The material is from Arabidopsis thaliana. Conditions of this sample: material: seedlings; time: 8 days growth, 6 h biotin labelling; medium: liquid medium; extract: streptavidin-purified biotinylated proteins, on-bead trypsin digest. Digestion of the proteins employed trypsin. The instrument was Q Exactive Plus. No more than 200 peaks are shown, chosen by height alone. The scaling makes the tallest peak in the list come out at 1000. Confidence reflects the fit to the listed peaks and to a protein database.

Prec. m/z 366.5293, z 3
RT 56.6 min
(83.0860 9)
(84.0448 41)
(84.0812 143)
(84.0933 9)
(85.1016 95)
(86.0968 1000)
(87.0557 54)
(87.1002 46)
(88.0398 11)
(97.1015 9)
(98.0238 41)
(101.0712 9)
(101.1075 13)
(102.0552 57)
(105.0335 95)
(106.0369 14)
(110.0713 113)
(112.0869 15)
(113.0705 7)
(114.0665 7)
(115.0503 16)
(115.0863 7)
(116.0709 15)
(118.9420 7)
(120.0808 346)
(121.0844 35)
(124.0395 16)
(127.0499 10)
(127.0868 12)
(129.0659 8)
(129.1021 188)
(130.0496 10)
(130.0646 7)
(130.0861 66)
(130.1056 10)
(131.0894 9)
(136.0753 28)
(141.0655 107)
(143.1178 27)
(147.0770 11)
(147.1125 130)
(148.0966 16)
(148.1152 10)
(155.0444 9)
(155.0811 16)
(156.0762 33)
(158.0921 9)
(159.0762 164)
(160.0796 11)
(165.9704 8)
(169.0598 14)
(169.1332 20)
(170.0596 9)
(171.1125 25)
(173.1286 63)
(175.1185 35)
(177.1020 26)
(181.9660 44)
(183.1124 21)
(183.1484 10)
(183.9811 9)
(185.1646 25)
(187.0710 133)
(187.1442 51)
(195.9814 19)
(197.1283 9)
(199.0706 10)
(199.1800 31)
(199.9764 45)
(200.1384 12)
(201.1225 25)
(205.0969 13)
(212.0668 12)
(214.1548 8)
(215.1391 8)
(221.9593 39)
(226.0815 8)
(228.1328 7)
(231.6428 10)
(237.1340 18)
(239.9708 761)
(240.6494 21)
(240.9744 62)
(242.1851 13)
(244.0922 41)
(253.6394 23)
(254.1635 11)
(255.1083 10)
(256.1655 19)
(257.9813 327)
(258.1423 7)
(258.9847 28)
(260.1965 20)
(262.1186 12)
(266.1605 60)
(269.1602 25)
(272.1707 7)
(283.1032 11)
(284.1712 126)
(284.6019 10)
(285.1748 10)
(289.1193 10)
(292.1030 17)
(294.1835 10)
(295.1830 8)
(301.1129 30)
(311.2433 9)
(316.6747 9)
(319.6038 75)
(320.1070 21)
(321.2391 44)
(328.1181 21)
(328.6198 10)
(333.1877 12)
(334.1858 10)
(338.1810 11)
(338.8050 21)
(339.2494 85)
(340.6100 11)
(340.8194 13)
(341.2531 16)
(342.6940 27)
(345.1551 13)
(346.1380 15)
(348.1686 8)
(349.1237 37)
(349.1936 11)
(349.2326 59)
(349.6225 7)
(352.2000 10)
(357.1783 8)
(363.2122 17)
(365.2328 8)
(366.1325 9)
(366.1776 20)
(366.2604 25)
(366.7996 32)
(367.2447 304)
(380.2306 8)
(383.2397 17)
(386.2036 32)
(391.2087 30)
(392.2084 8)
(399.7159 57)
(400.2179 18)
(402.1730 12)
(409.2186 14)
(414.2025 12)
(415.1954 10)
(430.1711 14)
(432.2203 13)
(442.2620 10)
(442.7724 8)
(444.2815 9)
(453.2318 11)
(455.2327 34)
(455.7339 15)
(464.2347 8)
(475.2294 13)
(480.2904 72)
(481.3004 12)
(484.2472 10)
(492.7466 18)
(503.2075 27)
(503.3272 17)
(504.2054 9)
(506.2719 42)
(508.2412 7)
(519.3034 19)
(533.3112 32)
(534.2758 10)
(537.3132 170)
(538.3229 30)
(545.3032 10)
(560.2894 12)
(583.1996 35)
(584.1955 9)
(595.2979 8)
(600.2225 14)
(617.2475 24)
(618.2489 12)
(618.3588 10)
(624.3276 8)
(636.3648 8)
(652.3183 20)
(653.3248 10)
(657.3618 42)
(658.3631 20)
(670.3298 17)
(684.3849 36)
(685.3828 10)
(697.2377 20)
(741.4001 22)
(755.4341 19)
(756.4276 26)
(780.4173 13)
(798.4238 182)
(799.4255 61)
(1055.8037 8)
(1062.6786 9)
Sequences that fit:
* IGEGGFGPVHK: strong
* LGEGGFGPVHK: very weak
The sequence fits with Ile and with Leu.
Modified residues: none
Elemental formula: C50H76N14O14
Mass error: -0.4 ppm
Measured neutral mass: 1096.566 Da
Fragment matches, taking the likeliest candidate: 84.04 = imm. E-H2O, 84.08 = imm. K-NH3, 86.10 = imm. L/I, 87.10 = imm. L/I isotope, 101.11 = imm. K, 102.06 = imm. E, 110.07 = imm. H, 120.08 = imm. F, 121.08 = imm. F isotope, 129.10 = y(1)-H2O, 130.09 = y(1)-NH3, 131.09 = y(1)-NH3 isotope, 143.12 = a(2), 147.11 = y(1), 148.12 = y(1) isotope, 171.11 = b(2), 226.08 = internal GEG-H2O, 240.65 = y(4) 2+, 244.09 = internal GEG, 262.12 = internal GGF, 266.16 = y(2)-H2O, 269.16 = y(5) 2+, 284.17 = y(2), 285.17 = y(2) isotope, 301.11 = internal GEGG, 334.19 = internal PVH, 342.69 = y(6) 2+, 357.18 = b(4), 383.24 = y(3), 391.21 = internal GPVH, 392.21 = internal GPVH isotope, 399.72 = y(8) 2+, 400.22 = y(8) 2+ isotope, 455.23 = y(9)-H2O 2+, 455.73 = y(9)-H2O 2+ isotope, 464.23 = y(9) 2+, 480.29 = y(4), 492.75 = y(10) 2+, 537.31 = y(5), 684.38 = y(6), 685.38 = y(6) isotope, 741.40 = y(7), 798.42 = y(8), 799.43 = y(8) isotope